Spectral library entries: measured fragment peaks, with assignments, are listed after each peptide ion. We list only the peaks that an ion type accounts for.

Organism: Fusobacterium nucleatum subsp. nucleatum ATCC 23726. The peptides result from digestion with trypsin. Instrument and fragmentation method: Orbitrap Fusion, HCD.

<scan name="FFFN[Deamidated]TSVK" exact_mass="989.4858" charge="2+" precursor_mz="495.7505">
<mzs>120.081 129.102 130.086 147.113 246.182 267.150 295.145 333.214 434.262 549.289 678.347 696.358 843.427</mzs>
<intensities>999 115 70 140 45 236 26 52 117 84 18 109 21</intensities>
<assignment>"imm(F)" "y1-H2O" "y1-NH3" "y1" "y2" "a2" "b2" "y3" "y4" "y5" "y6-H2O" "y6" "y7"</assignment>
</scan>
P(correct): 0.99